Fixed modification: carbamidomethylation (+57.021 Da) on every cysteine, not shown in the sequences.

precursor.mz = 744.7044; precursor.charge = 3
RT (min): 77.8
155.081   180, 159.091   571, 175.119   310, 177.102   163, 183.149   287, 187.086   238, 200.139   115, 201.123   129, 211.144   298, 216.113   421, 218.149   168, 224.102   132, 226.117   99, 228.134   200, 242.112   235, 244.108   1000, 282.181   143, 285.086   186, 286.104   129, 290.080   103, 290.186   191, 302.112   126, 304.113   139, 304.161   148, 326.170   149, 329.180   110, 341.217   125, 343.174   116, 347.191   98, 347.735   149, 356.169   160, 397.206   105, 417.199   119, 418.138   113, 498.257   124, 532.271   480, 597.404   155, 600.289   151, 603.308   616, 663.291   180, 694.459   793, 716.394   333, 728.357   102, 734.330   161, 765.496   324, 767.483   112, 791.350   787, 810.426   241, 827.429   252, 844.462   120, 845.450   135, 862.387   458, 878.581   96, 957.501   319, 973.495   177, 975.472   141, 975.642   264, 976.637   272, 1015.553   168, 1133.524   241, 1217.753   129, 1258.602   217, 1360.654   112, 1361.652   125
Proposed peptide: GWVSSEIINLCEQLAGQEAK (0.99)
Modifications: only the fixed ones; Molecular formula: C96H154N26O33S; Intensity explained: 39%; Bond coverage: 10 of 19; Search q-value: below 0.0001; Source protein: NmrA-like domain-containing protein (ycf39, A0A6B9XSA1); Protein positions: 207-226; Precursor neutral mass: 2231.091 Da; Residues whose order the peaks leave open: G1-W2, S4-I8, N9-L10, E12-Q13, G16-Q17, A19-K20
Fragment annotation:
218.149,y2
347.191,y3
532.271,y5
603.308,y6
716.394,y7
973.495,y9
1133.524,y10
1360.654,y12
244.108,b2
343.174,b3
200.139,y2-H2O
201.123,y2-NH3
329.180,y3-H2O
827.429,y8-NH3
728.357,y13-H2O++
216.113,a2
286.104,internal-SSE-H2O
304.113,internal-SSE
341.217,internal-IIN
417.199,internal-SSEI
418.138,internal-CEQ
159.091,imm. W
1361.652,y12 iso1

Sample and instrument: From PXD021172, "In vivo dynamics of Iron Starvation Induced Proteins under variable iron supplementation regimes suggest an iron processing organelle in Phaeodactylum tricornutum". The sample comes from Phaeodactylum tricornutum. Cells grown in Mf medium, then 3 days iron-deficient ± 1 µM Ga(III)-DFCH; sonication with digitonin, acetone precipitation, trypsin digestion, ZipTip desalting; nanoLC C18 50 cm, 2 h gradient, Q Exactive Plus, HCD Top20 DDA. Recorded for this sample: material: cells. Peptides were produced with trypsin as the protease. Spectra were acquired on Q Exactive Plus.